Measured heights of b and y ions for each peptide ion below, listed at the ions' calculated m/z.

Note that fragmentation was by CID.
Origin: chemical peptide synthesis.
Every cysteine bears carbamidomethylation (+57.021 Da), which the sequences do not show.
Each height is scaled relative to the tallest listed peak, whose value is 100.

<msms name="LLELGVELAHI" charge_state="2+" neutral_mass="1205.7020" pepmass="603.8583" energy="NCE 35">
<mz>227.1754 269.1608 340.1979 341.2001 356.2180 369.7109 426.2529 453.2820 469.3021 490.7742 526.3235 538.3110 547.3162 582.3246 625.3920 681.3930 738.4145 754.4345 851.4985 867.5186 938.5557 980.5411 1075.6146 1093.6252</mz>
<y>17.00 9.00 9.00 2.00 21.00 2.00 2.00 17.00 28.00 15.00 18.99 40.99 18.99 100.00 13.00 16.00 52.98 10.00 28.00 8.00 13.00 36.01 3.00 3.00</y>
<label>"b2" "y2" "y3" "y6 2+" "b3" "y7 2+" "y8 2+" "y4" "b4" "y9 2+" "b5" "b10 2+" "y10 2+" "y5" "b6" "y6" "y7" "b7" "y8" "b8" "b9" "y9" "b10" "y10"</label>
</msms>

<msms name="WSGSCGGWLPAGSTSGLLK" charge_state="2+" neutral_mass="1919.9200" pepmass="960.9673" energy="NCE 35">
<mz>517.3344 618.3821 643.8588 692.2457 705.4141 762.4356 795.9009 824.4116 833.4727 867.9276 878.3250 930.5255 991.4091 1043.6095 1159.4989 1229.6888 1286.7103 1303.5525 1343.7318 1503.7625 1661.7377 1774.8218</mz>
<y>1.00 3.00 2.00 2.00 3.00 6.00 3.00 6.00 6.00 2.00 5.00 100.00 17.00 28.00 3.00 4.00 4.00 1.00 7.00 3.00 1.00 2.00</y>
<label>"y5" "y6" "y13 2+" "b7" "y7" "y8" "y16 2+" "y17 2+" "y9" "y18 2+" "b8" "y10" "b9" "y11" "b11" "y12" "y13" "b13" "y14" "y15" "b17" "b18"</label>
</msms>

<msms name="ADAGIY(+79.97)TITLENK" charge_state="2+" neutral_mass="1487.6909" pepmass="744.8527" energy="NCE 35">
<mz>258.1085 261.1557 315.1299 390.1983 409.7346 428.2140 503.2824 587.7914 604.3301 616.3021 651.8207 671.2437 709.3342 717.4141 772.2913 818.4618 885.3754 986.4230 1061.4915 1099.5071 1174.5756 1228.5497 1231.5970 1342.5927</mz>
<y>2.00 6.00 5.00 12.00 6.00 18.01 18.99 7.00 34.01 15.00 46.00 10.00 3.00 11.00 4.00 17.00 14.00 9.00 100.00 8.00 9.00 8.00 11.00 2.00</y>
<label>"b3" "y2" "b4" "y3" "y7 2+" "b5" "y4" "y9 2+" "y5" "y10 2+" "y11 2+" "b6" "y12 2+" "y6" "b7" "y7" "b8" "b9" "y8" "b10" "y9" "b11" "y10" "b12"</label>
</msms>

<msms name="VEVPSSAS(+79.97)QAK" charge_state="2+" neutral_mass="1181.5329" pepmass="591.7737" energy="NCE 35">
<mz>218.1499 229.1183 328.1867 379.6577 425.2395 428.1840 477.7182 542.2396 671.2760 758.3080 837.3390 855.3608 954.4292 1036.4347</mz>
<y>2.00 49.00 30.00 1.00 1.00 18.99 46.00 79.98 2.00 3.00 2.00 100.00 20.00 2.00</y>
<label>"y2" "b2" "b3" "y7 2+" "b4" "y8 2+" "y9 2+" "y10 2+" "y6" "y7" "b8" "y8" "y9" "b10"</label>
</msms>

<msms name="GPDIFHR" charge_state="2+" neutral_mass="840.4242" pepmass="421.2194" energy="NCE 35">
<mz>155.0815 175.1190 270.1085 286.6688 312.1779 344.1823 383.1925 392.7086 459.2463 530.2609 572.3303 667.3198 687.3573</mz>
<y>10.00 15.00 47.00 3.00 29.00 15.00 17.00 23.00 100.00 5.00 41.99 16.00 36.01</y>
<label>"b2" "y1" "b3" "y4 2+" "y2" "y5 2+" "b4" "y6 2+" "y3" "b5" "y4" "b6" "y5"</label>
</msms>

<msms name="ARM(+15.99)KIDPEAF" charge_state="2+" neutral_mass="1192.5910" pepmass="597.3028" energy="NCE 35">
<mz>228.1455 237.1234 366.1660 375.1809 414.7234 463.2187 479.2448 503.2759 514.7633 578.2457 616.3599 731.3868 828.4396 957.4822</mz>
<y>3.00 3.00 2.00 1.00 2.00 79.00 36.01 4.00 81.98 6.00 10.00 100.00 2.00 2.00</y>
<label>"b2" "y2" "y3" "b3" "b7 2+" "y4" "b8 2+" "b4" "b9 2+" "y5" "b5" "b6" "b7" "b8"</label>
</msms>

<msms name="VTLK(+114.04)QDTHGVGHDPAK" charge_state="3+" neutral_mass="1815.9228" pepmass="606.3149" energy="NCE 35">
<mz>201.1234 215.6185 218.1499 314.2074 315.2027 390.7036 430.2296 450.7429 459.2330 509.7569 519.2723 547.7831 556.3453 567.2885 597.3173 624.3100 625.8280 631.2996 684.4039 694.3575 723.3784 751.8710 752.3686 780.3999 799.4308 800.3973 808.9106 835.9159 859.4344 900.4785 917.4588 1018.5065 1193.6273</mz>
<y>3.00 1.00 1.00 1.00 46.00 2.00 2.00 1.00 4.00 39.99 2.00 3.00 11.00 15.00 23.00 10.00 3.00 14.00 4.00 6.00 5.00 62.01 100.00 10.00 17.00 11.00 38.99 9.00 9.00 1.00 1.00 1.00 1.00</y>
<label>"b2" "y4 2+" "y2" "b3" "y3" "y8 2+" "y4" "b7 2+" "y9 2+" "y10 2+" "b8 2+" "b9 2+" "b4" "y5" "b10 2+" "y6" "b11 2+" "y12 2+" "b5" "b12 2+" "y7" "b13 2+" "y13 2+" "y8" "b6" "b14 2+" "y14 2+" "b15 2+" "y15 2+" "b7" "y9" "y10" "b10"</label>
</msms>

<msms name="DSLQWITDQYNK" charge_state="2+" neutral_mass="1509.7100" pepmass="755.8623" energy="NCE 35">
<mz>261.1557 316.1503 424.2191 441.2218 444.2089 534.2615 552.2776 598.2908 630.2882 654.8328 667.3046 698.3488 743.3723 768.3522 844.4199 881.4363 959.4469 1067.5156 1087.5055 1195.5742 1250.5688 1308.6583 1364.6117</mz>
<y>10.00 6.00 18.01 1.00 26.00 4.00 20.00 17.00 36.01 21.00 43.99 11.00 56.01 100.00 23.00 68.02 12.00 100.00 15.00 18.01 15.00 2.00 12.00</y>
<label>"y2" "b3" "y3" "y7 2+" "b4" "y8 2+" "y4" "y9 2+" "b5" "y10 2+" "y5" "y11 2+" "b6" "y6" "b7" "y7" "b8" "y8" "b9" "y9" "b10" "y10" "b11"</label>
</msms>

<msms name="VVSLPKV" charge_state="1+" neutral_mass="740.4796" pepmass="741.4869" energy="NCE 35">
<mz>246.1812 286.1761 343.2340 399.2602 456.3181 496.3130 543.3501 624.4079 642.4185</mz>
<y>5.00 4.00 100.00 2.00 9.00 2.00 24.00 18.01 12.00</y>
<label>"y2" "b3" "y3" "b4" "y4" "b5" "y5" "b6" "y6"</label>
</msms>

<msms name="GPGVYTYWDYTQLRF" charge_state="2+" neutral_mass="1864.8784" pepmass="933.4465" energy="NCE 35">
<mz>311.1714 322.1874 435.2714 474.2347 563.3300 564.7773 575.2824 664.3777 738.3457 778.3644 827.4410 850.9070 904.9358 924.4250 942.4680 1039.4520 1128.5472 1202.5153 1291.6106 1303.5630 1392.6583 1431.6216 1544.7056 1555.7216 1711.8115</mz>
<y>8.00 9.00 11.00 17.00 17.00 6.00 7.00 31.01 14.00 4.00 56.01 58.98 10.00 8.00 41.99 20.00 100.00 9.00 56.98 4.00 60.99 4.00 5.00 64.01 3.00</y>
<label>"b4" "y2" "y3" "b5" "y4" "y8 2+" "b6" "y5" "b7" "y11 2+" "y6" "b14 2+" "y14 2+" "b8" "y7" "b9" "y8" "b10" "y9" "b11" "y10" "b12" "b13" "y11" "y13"</label>
</msms>

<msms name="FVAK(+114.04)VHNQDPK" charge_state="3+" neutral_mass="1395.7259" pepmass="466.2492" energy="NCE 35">
<mz>147.1128 244.1656 247.1441 318.1812 369.6801 419.2143 455.7483 519.7776 540.2833 560.3191 575.8018 577.2911 625.8174 659.3875</mz>
<y>1.00 33.01 11.00 1.00 1.00 8.00 2.00 1.00 5.00 4.00 100.00 79.00 5.00 11.00</y>
<label>"y1" "y2" "b2" "b3" "y6 2+" "y7 2+" "b7 2+" "b8 2+" "y8 2+" "b4" "y9 2+" "b9 2+" "b10 2+" "b5"</label>
</msms>

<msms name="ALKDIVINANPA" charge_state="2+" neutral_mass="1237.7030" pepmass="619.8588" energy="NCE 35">
<mz>187.1077 301.1506 313.2234 372.1878 428.2504 469.7871 486.2307 526.8086 527.7982 541.3344 575.3350 584.3402 599.3148 640.4028 698.3832 753.4869 811.4672 867.5298 926.4942 938.5670 1052.6099 1054.5891</mz>
<y>23.00 12.00 2.00 6.00 2.00 3.00 54.00 5.00 5.00 28.00 12.00 2.00 42.99 37.01 18.99 100.00 1.00 16.00 6.00 20.00 89.01 6.00</y>
<label>"y2" "y3" "b3" "y4" "b4" "b9 2+" "y5" "b10 2+" "y10 2+" "b5" "b11 2+" "y11 2+" "y6" "b6" "y7" "b7" "y8" "b8" "y9" "b9" "b10" "y10"</label>
</msms>

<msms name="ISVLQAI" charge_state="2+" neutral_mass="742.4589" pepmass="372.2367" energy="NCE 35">
<mz>132.1019 201.1234 203.1390 300.1918 331.1976 413.2758 444.2816 541.3344 612.3715</mz>
<y>4.65 100.00 2.33 41.87 16.28 11.63 67.43 2.33 13.95</y>
<label>"y1" "b2" "y2" "b3" "y3" "b4" "y4" "b5" "b6"</label>
</msms>

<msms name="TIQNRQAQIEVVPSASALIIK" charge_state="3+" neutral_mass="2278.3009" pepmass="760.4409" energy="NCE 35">
<mz>450.2816 470.7516 486.3650 499.8159 527.2936 557.4021 591.8149 613.3416 641.3491 644.4341 670.4134 690.8834 715.4713 734.4427 739.4097 741.4002 782.9257 802.5033 812.4373 818.4443 861.9603 897.4789 899.5560 940.4959 954.0209 969.0626 998.6245 1010.5629 1033.0918 1053.5800 1067.1050 1097.6929 1226.7355 1281.6909 1380.7594</mz>
<y>15.00 3.00 1.00 4.00 5.00 2.00 15.00 2.00 72.02 3.00 3.00 79.00 8.00 4.00 9.00 3.00 2.00 6.00 3.00 4.00 2.00 3.00 100.00 5.00 5.00 3.00 14.00 5.00 4.00 2.00 2.00 7.00 3.00 2.00 5.00</y>
<label>"y9 2+" "b8 2+" "y4" "y10 2+" "b9 2+" "y5" "b10 2+" "b5" "b11 2+" "y6" "y13 2+" "b12 2+" "y7" "y14 2+" "b13 2+" "b6" "b14 2+" "y8" "b7" "b15 2+" "b16 2+" "b17 2+" "y9" "b8" "b18 2+" "y18 2+" "y10" "b19 2+" "y19 2+" "b9" "b20 2+" "y11" "y12" "b11" "b12"</label>
</msms>